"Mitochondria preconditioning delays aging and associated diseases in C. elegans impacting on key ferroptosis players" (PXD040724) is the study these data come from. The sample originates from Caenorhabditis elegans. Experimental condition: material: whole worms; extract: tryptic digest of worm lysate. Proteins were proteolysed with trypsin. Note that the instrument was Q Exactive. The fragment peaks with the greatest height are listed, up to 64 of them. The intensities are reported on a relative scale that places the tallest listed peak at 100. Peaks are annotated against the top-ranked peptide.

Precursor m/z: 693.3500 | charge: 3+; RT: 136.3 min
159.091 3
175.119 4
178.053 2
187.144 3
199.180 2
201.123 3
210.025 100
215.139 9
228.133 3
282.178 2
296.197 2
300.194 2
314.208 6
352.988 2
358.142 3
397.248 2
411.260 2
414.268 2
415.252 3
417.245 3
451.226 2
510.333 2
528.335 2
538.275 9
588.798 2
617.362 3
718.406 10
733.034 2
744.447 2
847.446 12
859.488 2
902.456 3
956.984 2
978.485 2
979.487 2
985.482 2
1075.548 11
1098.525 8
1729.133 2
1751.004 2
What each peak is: [(175.119, "y1"), (417.245, "y3"), (617.362, "y5"), (718.406, "y6"), (847.446, "y7"), (978.485, "y8"), (1075.548, "y9"), (538.275, "y9^2+"), (588.798, "y10^2+"), (215.139, "b2"), (314.208, "b3"), (902.456, "b8"), (296.197, "b3-H2O"), (187.144, "a2"), (358.142, "int PME"), (415.252, "int TTVL"), (979.487, "y8 isotope")]
Leading candidate: LTVNMTIETPMETTVLER
How sure: very likely
Mods: none
Monoisotopic mass: 2077.0435 Da
Matched intensity: 36%
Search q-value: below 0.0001
Taxon: Caenorhabditis elegans
Neutral mass: 2077.028 Da